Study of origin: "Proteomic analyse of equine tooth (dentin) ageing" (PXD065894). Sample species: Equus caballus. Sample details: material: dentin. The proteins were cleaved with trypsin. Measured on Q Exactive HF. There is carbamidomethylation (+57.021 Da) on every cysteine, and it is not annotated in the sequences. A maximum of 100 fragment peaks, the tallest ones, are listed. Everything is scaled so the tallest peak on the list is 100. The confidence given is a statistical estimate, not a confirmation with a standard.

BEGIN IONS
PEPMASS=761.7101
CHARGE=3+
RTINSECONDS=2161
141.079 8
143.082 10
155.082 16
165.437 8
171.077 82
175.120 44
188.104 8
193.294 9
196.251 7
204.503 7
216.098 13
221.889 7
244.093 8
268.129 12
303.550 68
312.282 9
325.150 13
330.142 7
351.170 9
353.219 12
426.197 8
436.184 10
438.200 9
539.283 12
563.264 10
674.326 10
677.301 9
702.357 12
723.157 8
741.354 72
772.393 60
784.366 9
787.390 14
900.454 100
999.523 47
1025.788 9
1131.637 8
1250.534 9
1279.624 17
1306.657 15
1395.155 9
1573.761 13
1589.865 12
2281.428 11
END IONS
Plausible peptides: {"GSQGPP(ox)GLP(ox)GPP(ox)GHVGAP(ox)GLQGER": 0.35}
Precursor neutral mass: 2282.108 Da
Labelled peaks: 175.120 -> y1 | 772.393 -> y7 | 900.454 -> y9 | 999.523 -> y10 | 1306.657 -> y13 | 702.357 -> y14++ | 1573.761 -> y16 | 787.390 -> y16++ | 330.142 -> b4 | 268.129 -> int GPP(ox) | 325.150 -> int GPP(ox)G | 438.200 -> int P(ox)GPP(ox)G